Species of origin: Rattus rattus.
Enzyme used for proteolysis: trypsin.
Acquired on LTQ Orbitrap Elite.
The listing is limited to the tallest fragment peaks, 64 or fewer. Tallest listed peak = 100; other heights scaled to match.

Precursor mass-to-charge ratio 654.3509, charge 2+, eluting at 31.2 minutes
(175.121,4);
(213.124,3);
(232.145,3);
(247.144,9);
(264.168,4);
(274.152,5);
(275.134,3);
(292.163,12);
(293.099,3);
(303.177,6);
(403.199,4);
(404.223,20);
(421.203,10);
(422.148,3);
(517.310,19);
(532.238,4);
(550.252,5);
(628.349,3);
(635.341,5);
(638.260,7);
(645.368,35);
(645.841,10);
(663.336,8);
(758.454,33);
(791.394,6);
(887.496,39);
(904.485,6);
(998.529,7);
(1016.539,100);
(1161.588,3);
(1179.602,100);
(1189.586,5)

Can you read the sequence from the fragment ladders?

The precursor, m/z 654.3509 with charge state 2+, has neutral mass 1306.687 Da.

y ladder from the C-terminus, baseline water + proton = 19.018:
y1 175.121: +156.103 = R
y? 303.177: +128.056 = a gap that fits Q, or A + G (order open)
y? 404.223: +101.046 = T
y? 517.310: +113.087 = L/I
y? 645.368: +128.058 = Q
y? 758.454: +113.086 = L/I
y? 887.496: +129.042 = E
y? 1016.539: +129.043 = E
y? 1179.602: +163.063 = Y
Whole peptide (MH+) minus the last y ion: 128.09 = K

Reading from the N-terminal end, the b series starts at a proton (1.007):
b2 292.163: +291.156 = a gap that fits K + Y (order open)
b4 550.252: +258.089 = tentatively E + E
b5 663.336: +113.084 = L/I
b6 791.394: +128.058 = Q
b7 904.485: +113.091 = L/I

Reading, N- to C-terminus: KYEELQLT(128.056 Da)R (unresolved stretches are given as masses). L is written for L/I.

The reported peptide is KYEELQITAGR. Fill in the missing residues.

- AG: calculated 128.059, observed 128.056
Calculated mass 1306.688 Da; observed 1306.687 Da.

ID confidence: high
Fragment matches:
y1 175.121
y3 303.177
y4 404.223
y5 517.310
y6 645.368
y7 758.454
y8 887.496
y9 1016.539
y10 1179.602
b2 292.163
b4 550.252
b5 663.336
b6 791.394
b7 904.485
y6-17 628.349
y9-18 998.529
y10-18 1161.588
b2-18 274.152
b3-18 403.199
b4-18 532.238
a2 264.168
a5 635.341
prec-17(2+) 645.841